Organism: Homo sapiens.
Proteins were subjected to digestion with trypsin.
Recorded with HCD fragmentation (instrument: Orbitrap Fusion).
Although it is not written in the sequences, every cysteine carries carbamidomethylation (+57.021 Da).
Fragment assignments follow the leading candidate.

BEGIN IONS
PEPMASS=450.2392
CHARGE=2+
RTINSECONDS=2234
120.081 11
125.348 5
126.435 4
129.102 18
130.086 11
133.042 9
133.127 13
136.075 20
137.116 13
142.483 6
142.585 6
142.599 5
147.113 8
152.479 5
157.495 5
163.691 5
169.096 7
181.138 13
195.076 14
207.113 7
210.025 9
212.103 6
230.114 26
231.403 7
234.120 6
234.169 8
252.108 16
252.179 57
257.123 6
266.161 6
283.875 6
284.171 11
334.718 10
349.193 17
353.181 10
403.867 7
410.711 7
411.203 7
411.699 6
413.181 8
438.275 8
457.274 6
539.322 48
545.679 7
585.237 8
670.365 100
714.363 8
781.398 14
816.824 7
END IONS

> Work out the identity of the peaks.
{"181.138": "y1", "438.275": "y4", "539.322": "y5", "670.365": "y6", "230.114": "b2", "781.398": "y7-NH3", "212.103": "b2-H2O"}

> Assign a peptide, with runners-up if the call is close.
{"TQMTSAVR[+6.0201]": "99%"}

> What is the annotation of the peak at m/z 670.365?
m/z 670.365 corresponds to y6, i.e. the last 6 residues (MTSAVR), charge 1+.